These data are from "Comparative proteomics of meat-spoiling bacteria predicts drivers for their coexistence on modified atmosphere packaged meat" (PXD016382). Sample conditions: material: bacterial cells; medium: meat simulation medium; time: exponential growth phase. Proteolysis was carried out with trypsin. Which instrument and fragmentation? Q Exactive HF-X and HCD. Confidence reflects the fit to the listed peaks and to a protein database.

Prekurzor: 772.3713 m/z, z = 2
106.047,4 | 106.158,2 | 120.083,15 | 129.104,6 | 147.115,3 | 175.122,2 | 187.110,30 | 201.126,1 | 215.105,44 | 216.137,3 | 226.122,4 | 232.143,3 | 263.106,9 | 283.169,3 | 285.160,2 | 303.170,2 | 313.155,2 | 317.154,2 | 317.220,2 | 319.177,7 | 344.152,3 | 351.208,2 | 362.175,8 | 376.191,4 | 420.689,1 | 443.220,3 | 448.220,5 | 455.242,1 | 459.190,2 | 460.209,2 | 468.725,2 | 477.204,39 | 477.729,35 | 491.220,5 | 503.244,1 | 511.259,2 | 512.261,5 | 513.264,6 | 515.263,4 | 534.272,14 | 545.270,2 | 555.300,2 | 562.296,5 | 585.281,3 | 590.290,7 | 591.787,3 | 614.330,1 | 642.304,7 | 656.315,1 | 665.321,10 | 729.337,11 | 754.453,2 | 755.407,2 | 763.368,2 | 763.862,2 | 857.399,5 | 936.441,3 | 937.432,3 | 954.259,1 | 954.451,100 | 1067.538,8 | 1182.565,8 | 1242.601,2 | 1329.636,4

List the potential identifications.
1. DVFDLPQSGHESGR	0.99

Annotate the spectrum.
175.122 -> y1 +R; 232.143 -> y2 +G; 319.177 -> y3 +S; 448.220 -> y4 +E; 585.281 -> y5 +H; 642.304 -> y6 +G; 729.337 -> y7 +S; 857.399 -> y8 +Q; 954.451 -> y9 +P; 477.729 -> y9^2; 1067.538 -> y10 +L; 534.272 -> y10^2; 1182.565 -> y11 +D; 591.787 -> y11^2; 1329.636 -> y12 +F; 665.321 -> y12^2; 215.105 -> b2 +DV; 362.175 -> b3 +F; 477.204 -> b4 +D; 590.290 -> b5 +L; 420.689 -> y8-17^2; 936.441 -> y9-18; 937.432 -> y9-17; 468.725 -> y9-18^2; 656.315 -> y12-18^2; 459.190 -> b4-18; 187.110 -> a2; 562.296 -> a5; 763.368 -> precursor-18^2; 763.862 -> precursor-17^2; 226.122 -> internal-PQ; 263.106 -> internal-FD; 313.155 -> internal-PQS; 376.191 -> internal-FDL; 120.083 -> Imm-F

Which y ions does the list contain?
y1, y2, y3, y4, y5, y6, y7, y8, y9, y10, y11 and y12.

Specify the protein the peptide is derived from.
Lactoylglutathione lyase (KII88_05315, A0AB35FZ19, Leuconostoc gelidum), residues 25 to 38 (other genes whose proteins hold it: 2).

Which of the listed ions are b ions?
b2, b3, b4 and b5.

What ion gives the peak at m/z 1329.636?
The annotation at m/z 1329.636 is y12, which stands for the last 12 residues (FDLPQSGHESGR), charge 1+.